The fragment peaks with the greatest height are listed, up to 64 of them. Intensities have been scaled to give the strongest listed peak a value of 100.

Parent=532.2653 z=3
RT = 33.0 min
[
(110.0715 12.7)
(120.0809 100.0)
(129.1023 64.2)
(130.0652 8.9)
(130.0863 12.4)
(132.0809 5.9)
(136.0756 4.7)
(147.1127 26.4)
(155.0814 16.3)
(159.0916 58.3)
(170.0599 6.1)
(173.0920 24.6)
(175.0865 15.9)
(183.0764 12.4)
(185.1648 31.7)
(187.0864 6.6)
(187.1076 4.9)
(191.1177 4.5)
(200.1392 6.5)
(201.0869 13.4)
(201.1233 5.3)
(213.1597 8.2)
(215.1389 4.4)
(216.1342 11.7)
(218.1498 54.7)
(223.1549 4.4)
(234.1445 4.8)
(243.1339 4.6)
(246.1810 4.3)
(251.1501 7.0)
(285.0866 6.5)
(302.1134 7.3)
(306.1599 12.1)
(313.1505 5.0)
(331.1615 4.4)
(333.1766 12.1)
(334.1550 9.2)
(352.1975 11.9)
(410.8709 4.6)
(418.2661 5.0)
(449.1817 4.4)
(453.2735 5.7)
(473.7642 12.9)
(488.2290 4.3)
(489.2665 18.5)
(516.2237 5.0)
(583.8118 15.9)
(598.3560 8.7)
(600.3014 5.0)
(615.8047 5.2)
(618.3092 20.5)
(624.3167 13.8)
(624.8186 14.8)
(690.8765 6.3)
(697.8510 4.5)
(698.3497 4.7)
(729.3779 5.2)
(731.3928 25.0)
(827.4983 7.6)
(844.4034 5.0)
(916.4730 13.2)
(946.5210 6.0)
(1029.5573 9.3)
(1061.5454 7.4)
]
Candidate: EAFWDSKIEGVDAK
Confidence in the match: 99%
Could also be: none
Monoisotopic mass: 1593.7675 Da; Mass error: +4.1 ppm; Matched intensity: 70%; Bonds covered: 10 of 13; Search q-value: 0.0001; Taxon: Acetivibrio thermocellus
Ion assignments: 120.0809 [imm. F] | 129.1023 [y1-H2O] | 130.0863 [y1-NH3] | 147.1127 [y1] | 159.0916 [imm. W] | 173.0920 [a2] | 183.0764 [b2-H2O] | 200.1392 [y2-H2O] | 201.0869 [b2] | 201.1233 [y2-NH3] | 215.1389 [internal-IE-CO] | 216.1342 [internal-SK] | 218.1498 [y2] | 243.1339 [internal-IE] | 302.1134 [internal-WD] | 306.1599 [internal-FW-CO] | 313.1505 [internal-DSK-H2O] | 331.1615 [internal-DSK] | 333.1766 [y3] | 334.1550 [internal-FW] | 449.1817 [internal-FWD] | 473.7642 [y9++] | 489.2665 [y5] | 516.2237 [b4-H2O] | 600.3014 [y6-H2O] | 615.8047 [y11-NH3++] | 618.3092 [y6] | 624.3167 [y11++] | 624.8186 [y11++ M+1] | 697.8510 [y12++] | 698.3497 [y12++ M+1] | 731.3928 [y7] | 946.5210 [y9] | 1061.5454 [y10]

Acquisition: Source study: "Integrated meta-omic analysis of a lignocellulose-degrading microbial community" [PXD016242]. Sample conditions: organism: SEM1b microbial consortium (Ruminiclostridium thermocellum, Coprothermobacter proteolyticus, Methanothermobacter thermautotrophicus and others); material: cells from culture; medium: spruce cellulose medium; time: 23 h. Protein digestion was performed with trypsin. Peptides were fragmented with HCD and the spectra were recorded on Q Exactive.